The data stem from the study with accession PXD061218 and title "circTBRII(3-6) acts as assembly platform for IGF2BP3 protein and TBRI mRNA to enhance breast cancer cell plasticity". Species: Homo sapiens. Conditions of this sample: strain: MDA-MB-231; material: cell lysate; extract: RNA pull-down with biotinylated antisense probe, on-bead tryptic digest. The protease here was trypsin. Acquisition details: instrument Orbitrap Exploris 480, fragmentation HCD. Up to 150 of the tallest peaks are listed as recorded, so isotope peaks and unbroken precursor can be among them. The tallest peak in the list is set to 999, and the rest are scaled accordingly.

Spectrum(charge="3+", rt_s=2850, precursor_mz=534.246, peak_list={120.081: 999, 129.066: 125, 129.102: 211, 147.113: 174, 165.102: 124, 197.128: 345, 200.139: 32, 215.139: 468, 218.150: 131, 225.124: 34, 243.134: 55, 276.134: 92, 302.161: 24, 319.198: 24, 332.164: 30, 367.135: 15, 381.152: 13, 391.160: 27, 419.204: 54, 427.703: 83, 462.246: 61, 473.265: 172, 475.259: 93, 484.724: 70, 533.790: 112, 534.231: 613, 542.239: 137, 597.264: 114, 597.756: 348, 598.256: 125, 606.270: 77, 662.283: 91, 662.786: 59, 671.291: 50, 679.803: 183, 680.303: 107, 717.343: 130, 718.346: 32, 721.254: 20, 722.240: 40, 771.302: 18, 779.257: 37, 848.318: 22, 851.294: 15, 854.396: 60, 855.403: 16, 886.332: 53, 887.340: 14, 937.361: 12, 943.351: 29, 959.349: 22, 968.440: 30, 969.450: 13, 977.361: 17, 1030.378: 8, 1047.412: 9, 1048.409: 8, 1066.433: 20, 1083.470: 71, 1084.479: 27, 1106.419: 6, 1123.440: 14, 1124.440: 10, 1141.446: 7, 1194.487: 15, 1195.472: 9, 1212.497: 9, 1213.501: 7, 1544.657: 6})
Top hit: EIM[Oxidation]AEDDQVFLM[Oxidation]K - high
Calculated monoisotopic mass: 1599.7160 Da; Source protein: Cytoplasmic dynein 1 light intermediate chain 1 (DYNC1LI1, Q9Y6G9); Protein positions: 366-378; Order taken from the database: E1-I2, M3-V9, L11-M12
Peak labels:
120.081  F immonium
215.139  a2
129.102  y1-H2O
679.803  y11++
147.113  y1
680.303  y11++ M+1
243.134  b2
671.291  y11-NH3++
225.124  b2-H2O
332.164  int. IM[Oxidation]A
1194.487  b10
1047.412  b9
1048.409  b9 M+1